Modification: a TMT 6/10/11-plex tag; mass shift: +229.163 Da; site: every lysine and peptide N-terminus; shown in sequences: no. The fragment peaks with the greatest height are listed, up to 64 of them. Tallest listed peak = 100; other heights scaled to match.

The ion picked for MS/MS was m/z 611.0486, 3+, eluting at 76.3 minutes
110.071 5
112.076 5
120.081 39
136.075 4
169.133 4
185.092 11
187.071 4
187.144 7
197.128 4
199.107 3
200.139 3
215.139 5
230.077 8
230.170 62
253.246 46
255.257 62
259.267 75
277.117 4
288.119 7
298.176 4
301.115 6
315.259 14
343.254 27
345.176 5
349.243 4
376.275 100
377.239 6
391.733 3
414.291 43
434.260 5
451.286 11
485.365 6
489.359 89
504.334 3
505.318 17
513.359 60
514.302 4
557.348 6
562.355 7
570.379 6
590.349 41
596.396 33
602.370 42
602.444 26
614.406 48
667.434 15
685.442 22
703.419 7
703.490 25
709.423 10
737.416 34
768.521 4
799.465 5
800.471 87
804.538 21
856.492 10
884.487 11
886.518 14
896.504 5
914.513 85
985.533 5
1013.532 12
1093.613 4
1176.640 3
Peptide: IAVTADNITTLLK
Certainty: firm
Also possible: -
Mods: only the fixed ones
Calculated mass: 1830.1232 Da
Cleavages seen: 12 of 12
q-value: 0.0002
Explained peaks:
110.071 5 none
112.076 5 none
120.081 39 none
136.075 4 none
169.133 4 none
185.092 11 none
187.071 4 int. AD
187.144 7 int. IT-CO
197.128 4 int. IT-H2O
199.107 3 none
200.139 3 none
215.139 5 int. IT
230.077 8 int. DN
230.170 62 intact tag
253.246 46 none
255.257 62 none
259.267 75 none
277.117 4 none
288.119 7 int. TAD
298.176 4 none
301.115 6 int. ADN
315.259 14 a1
343.254 27 b1
345.176 5 none
349.243 4 none
376.275 100 y1
377.239 6 none
391.733 3 none
414.291 43 b2
434.260 5 none
451.286 11 none
485.365 6 a3
489.359 89 y2
504.334 3 none
505.318 17 none
513.359 60 b3
514.302 4 none
557.348 6 none
562.355 7 none
570.379 6 none
590.349 41 none
596.396 33 b4-H2O
602.370 42 none
602.444 26 y3
614.406 48 b4
667.434 15 b5-H2O
685.442 22 b5
703.419 7 none
703.490 25 y4
709.423 10 y11²⁺
737.416 34 none
768.521 4 none
799.465 5 none
800.471 87 b6
804.538 21 y5
856.492 10 none
884.487 11 none
886.518 14 a7
896.504 5 b7-H2O
914.513 85 b7
985.533 5 none
1013.532 12 none
1093.613 4 none
1176.640 3 none

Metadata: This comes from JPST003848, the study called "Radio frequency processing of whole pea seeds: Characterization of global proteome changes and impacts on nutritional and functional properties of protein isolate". The sample analysed here came from Lathyrus oleraceus subsp. oleraceus. The protease used was trypsin. Data acquired on Q Exactive.